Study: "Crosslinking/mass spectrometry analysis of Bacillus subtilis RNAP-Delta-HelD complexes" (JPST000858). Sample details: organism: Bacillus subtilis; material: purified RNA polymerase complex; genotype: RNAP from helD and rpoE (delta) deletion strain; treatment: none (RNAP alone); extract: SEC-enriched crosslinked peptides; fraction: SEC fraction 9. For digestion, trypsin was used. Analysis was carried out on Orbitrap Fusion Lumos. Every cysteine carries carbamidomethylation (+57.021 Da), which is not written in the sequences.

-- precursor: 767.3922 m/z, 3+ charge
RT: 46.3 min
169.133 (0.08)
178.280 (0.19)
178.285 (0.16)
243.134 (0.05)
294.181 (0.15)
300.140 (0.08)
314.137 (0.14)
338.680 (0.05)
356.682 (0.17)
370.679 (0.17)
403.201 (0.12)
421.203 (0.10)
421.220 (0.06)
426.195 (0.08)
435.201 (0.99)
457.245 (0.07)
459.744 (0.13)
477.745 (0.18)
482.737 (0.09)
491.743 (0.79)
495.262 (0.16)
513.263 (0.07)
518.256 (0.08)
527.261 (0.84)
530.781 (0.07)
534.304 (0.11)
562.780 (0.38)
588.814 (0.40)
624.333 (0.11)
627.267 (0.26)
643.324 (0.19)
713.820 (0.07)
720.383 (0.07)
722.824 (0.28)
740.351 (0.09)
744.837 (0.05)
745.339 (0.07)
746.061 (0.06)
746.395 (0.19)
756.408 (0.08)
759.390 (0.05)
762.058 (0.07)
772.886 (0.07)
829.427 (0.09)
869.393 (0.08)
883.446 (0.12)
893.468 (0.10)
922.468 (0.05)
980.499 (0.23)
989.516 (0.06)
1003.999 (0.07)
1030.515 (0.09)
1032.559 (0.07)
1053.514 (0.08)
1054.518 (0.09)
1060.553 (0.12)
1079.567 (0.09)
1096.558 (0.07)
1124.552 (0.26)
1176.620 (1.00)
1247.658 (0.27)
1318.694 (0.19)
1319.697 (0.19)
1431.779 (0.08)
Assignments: 294.181 (y2), 457.245 (y3), 643.324 (y4), 756.408 (y5), 893.468 (y6), 980.499 (y7), 1079.567 (y8), 1176.620 (y9), 588.814 (y9^2), 1247.658 (y10), 624.333 (y10^2), 1318.694 (y11), 1431.779 (y12), 627.267 (b5), 314.137 (b5^2), 740.351 (b6), 370.679 (b6^2), 869.393 (b7), 435.201 (b7^2), 491.743 (b8^2), 1053.514 (b9), 527.261 (b9^2), 1124.552 (b10), 562.780 (b10^2), 772.886 (b14^2), 829.427 (b15^2), 922.468 (b16^2), 1003.999 (b17^2), 426.195 (b7-18^2), 482.737 (b8-18^2), 989.516 (b9-64), 518.256 (b9-18^2), 1060.553 (b10-64), 1096.558 (a10), 746.061 (prec-64^3), 243.134 (internal-IE), 421.220 (internal-PVSH), 534.304 (internal-PVSHI), 720.383 (internal-PVSHIW), 1054.518 (b9+i), 1319.697 (y11+i)
Best match: ERM[Oxidation]GHIELAAPVSHIWYFK (98%)
PTMs: oxidation on M3; Chemical formula: C107H158N28O27S; Mass error: -1.1 ppm; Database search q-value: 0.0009; Precursor neutral mass: 2299.155 Da